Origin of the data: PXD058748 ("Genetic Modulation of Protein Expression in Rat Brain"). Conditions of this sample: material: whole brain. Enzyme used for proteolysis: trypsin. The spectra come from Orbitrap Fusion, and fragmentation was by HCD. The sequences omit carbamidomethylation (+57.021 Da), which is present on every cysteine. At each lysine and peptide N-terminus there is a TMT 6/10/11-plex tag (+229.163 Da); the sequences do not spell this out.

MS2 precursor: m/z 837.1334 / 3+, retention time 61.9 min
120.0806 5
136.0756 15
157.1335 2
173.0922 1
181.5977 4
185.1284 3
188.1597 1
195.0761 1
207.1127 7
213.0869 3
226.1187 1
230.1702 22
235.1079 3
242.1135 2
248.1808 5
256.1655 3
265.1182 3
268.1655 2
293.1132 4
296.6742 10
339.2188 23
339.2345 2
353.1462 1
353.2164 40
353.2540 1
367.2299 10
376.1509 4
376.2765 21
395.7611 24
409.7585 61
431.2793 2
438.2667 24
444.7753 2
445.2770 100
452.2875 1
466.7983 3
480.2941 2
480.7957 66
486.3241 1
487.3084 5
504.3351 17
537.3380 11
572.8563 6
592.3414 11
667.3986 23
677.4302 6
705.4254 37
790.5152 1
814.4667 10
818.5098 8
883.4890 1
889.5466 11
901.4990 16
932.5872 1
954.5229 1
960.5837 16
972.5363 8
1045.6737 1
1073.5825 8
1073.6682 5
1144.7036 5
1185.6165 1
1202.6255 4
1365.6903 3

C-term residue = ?
K (lysine).

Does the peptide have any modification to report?
No reportable modification.

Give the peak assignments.
immonium F 120.08
immonium Y 136.08
internal IA-CO 157.13
internal TA 173.09
internal IA 185.13
internal AY-CO 207.11
internal APG 226.12
whole tag 230.17
internal AY 235.11
internal IAA 256.17
internal YE-CO 265.12
b3++ 268.17
internal YE 293.11
b4++ 296.67
a1 339.23
b5++ 353.22
b1 367.23
y1 376.28
b6++ 409.76
b2 438.27
b7++ 445.28
internal PGLIA 452.29
b8++ 480.80
y2-H2O 486.32
y2-NH3 487.31
y2 504.34
b9++ 537.34
b10++ 572.86
b4 592.34
y3 667.40
a5 677.43
b5 705.43
a6 790.52
y4 814.47
b6 818.51
y5-H2O 883.49
b7 889.55
y5 901.50
a8 932.59
y6-H2O 954.52
b8 960.58
y6 972.54
a9 1045.67
y7 1073.58
b9 1073.67
b10 1144.70
y8 1202.63
y9 1365.69

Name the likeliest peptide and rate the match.
HAPGLIAALAYETASFYQK [99%]

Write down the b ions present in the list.
b1, b2, b3, b4, b5, b6, b7, b8, b9 and b10.